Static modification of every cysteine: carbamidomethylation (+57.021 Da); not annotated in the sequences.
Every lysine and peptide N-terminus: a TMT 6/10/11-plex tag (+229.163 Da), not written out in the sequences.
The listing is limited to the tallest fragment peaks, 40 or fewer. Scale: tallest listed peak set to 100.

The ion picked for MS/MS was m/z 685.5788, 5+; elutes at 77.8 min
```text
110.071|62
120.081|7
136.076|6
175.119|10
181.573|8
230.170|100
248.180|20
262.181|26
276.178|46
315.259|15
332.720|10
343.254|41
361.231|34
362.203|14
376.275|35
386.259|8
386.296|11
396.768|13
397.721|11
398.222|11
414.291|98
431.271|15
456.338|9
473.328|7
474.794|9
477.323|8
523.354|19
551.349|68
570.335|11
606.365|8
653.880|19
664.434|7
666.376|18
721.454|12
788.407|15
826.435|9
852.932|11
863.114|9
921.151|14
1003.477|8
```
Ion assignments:
- 376.275: y1 +K
- 477.323: y2 +T
- 606.365: y3 +E
- 431.271: y5^2 +VR
- 666.376: y9^2
- 788.407: y11^2 +ED
- 852.932: y12^2 +E
- 1003.477: y15^2 +GED
- 343.254: b1 +L
- 414.291: b2 +A
- 551.349: b3 +H
- 276.178: b3^2
- 664.434: b4 +L
- 332.720: b4^2
- 721.454: b5 +G
- 361.231: b5^2
- 474.794: b7^2 +VQ
- 315.259: a1
- 386.296: a2
- 523.354: a3
- 110.071: H immonium
- 230.170: tag ion
Candidate: LAHLGVQIKGEDEEDNNLEVRETK
Reliability: 0.99
Chemical formula: C139[13C]12H250N37[15N]3O49; Intensity explained: 75%; Backbone bonds with an ion: 14 of 23; Measured neutral mass: 3422.858 Da

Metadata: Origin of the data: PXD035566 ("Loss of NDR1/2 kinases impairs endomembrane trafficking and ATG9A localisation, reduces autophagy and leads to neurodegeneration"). Organism: Mus musculus. Sample details: strain: C57BL/6J background; material: hippocampus; time: postnatal day 20; extract: total proteome (phospho-enrichment flow-through), high-pH reversed-phase fraction; tmt mix: 5 control and 5 Ndr1/2 double knockout hippocampi; fraction: high-pH fraction 4. Proteolysis was carried out with trypsin. Fragmentation: HCD; instrument: Orbitrap Eclipse.